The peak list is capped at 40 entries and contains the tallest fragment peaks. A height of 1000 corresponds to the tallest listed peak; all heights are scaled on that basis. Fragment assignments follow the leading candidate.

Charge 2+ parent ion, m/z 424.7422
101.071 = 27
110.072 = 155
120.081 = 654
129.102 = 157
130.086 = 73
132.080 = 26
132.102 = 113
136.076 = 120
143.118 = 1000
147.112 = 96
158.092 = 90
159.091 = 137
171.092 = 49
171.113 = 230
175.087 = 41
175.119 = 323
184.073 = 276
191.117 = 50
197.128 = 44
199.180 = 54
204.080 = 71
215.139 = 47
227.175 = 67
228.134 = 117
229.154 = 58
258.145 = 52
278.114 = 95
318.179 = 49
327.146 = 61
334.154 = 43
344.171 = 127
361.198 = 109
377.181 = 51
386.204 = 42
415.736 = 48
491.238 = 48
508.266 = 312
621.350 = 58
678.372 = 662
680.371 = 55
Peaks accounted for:
* 175.119 = y1 +R
* 361.198 = y2 +W
* 508.266 = y3 +F
* 621.350 = y4 +L
* 678.372 = y5 +G
* 171.113 = b2 +GL
* 228.134 = b3 +G
* 158.092 = y1-NH3
* 344.171 = y2-NH3
* 491.238 = y3-NH3
* 143.118 = a2
* 415.736 = p-H2O++
* 318.179 = GLF internal
* 334.154 = FW internal
* 120.081 = immonium F
* 159.091 = immonium W
Peptide call: GLGLFWR
Confidence in the match: 0.99
Formula: C42H61N11O8 | Mass error: -0.7 ppm | Backbone bonds with an ion: 5 of 6 | Protein match: CMP/dCMP-type deaminase domain-containing protein (NCU01725, Q1K4T6) | Organism: Neurospora crassa | Observed mass: 847.470 Da

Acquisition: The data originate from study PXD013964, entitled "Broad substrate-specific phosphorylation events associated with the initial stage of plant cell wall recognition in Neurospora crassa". The sample was obtained from Neurospora crassa. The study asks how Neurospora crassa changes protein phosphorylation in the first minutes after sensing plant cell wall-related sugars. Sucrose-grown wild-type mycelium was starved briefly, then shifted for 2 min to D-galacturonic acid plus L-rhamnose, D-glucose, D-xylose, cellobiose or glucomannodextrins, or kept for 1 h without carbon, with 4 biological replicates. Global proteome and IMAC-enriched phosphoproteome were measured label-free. Conditions of this sample: strain: FGSC 2489; genotype: wild type; medium: Vogel's salts, pre-grown on 2% sucrose; treatment: glucomannodextrins; dose: 2 mM; time: 2 minute. The proteins underwent trypsin digestion. Acquisition instrument: Q Exactive.